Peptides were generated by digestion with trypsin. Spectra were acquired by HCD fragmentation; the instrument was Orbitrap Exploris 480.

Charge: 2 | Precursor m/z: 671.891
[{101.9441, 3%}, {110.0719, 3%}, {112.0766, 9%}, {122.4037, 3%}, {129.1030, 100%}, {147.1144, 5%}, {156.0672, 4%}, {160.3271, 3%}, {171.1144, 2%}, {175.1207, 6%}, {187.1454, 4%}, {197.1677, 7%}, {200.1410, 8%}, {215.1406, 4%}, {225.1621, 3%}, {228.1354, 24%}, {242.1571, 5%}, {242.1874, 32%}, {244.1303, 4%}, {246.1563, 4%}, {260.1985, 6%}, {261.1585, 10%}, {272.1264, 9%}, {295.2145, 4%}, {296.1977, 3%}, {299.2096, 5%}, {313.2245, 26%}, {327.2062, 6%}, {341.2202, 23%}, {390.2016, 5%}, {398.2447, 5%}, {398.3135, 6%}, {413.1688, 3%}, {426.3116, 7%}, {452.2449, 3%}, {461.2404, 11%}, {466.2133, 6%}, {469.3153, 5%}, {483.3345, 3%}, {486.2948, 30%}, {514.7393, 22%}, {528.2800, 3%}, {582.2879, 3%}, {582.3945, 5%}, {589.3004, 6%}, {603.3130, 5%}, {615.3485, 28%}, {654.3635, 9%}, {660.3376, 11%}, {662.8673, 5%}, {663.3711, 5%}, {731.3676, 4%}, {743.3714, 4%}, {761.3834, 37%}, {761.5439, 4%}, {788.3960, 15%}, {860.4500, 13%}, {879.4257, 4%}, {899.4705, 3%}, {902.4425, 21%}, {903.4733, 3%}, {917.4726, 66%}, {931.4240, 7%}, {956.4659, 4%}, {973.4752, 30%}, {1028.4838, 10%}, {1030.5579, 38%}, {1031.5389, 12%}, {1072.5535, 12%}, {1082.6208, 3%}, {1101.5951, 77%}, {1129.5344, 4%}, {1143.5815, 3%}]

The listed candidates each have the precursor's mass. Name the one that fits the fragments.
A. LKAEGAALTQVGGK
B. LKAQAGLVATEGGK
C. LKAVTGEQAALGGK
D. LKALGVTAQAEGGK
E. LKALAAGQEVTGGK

(D)
Count of matched b and y ions: 8 for A, 9 for B, 8 for C, 18 for D and 10 for E.

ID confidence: 0.99
Marked peaks:
129.1030 → y1-18
147.1144 → y1
171.1144 → LG internal
200.1410 → KA internal
225.1621 → b2-17
242.1874 → b2
244.1303 → y3-17
261.1585 → y3
295.2145 → b3-18
296.1977 → b3-17
313.2245 → b3
341.2202 → ALGV internal
390.2016 → y4
398.3135 → a4
426.3116 → b4
461.2404 → y5
483.3345 → b5
582.3945 → b6
589.3004 → y6
615.3485 → y13^2+
660.3376 → y7
663.3711 → prec-17^2+
743.3714 → y8-18
761.3834 → y8
860.4500 → y9
899.4705 → y10-18
917.4726 → y10
1030.5579 → y11
1082.6208 → b11
1101.5951 → y12